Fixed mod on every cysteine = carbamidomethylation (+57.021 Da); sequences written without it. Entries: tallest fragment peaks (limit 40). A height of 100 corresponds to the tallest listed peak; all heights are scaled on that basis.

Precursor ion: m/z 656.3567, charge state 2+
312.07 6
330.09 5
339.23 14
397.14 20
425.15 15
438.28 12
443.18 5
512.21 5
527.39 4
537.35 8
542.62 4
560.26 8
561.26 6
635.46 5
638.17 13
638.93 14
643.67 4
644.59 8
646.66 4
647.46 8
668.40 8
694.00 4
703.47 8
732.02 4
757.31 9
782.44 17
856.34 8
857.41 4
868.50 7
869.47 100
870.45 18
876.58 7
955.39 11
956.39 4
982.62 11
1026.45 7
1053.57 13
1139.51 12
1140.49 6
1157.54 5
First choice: EEAISNMVVALK(+8) 0.99
Mods: a heavy SILAC label on K12 | Calculated monoisotopic mass: 1310.6995 Da | Matched intensity: 70% | Observed mass: 1310.699 Da
Marked peaks:
- b3-H2O, 312.07
- b3, 330.09
- y3, 339.23
- b4-H2O, 425.15
- y4, 438.28
- b4, 443.18
- b5-H2O, 512.21
- y10^2, 527.39
- y5, 537.35
- p-H2O^2, 647.46
- y6, 668.40
- b7-H2O, 757.31
- y7, 782.44
- b8-H2O, 856.34
- y8, 869.47
- y8 isotope, 870.45
- b9-H2O, 955.39
- y9, 982.62
- b10-H2O, 1026.45
- y10, 1053.57
- b11-H2O, 1139.51
- b11, 1157.54

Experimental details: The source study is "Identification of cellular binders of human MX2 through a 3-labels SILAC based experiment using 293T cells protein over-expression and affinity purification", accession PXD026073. Organism of origin: Homo sapiens. The sample: strain: 293T; material: cell lysate; extract: streptavidin affinity purification. Protein digestion was performed with trypsin. The mass spectrometer was LTQ Orbitrap Velos. Expect fragment mass errors of up to 0.5 m/z.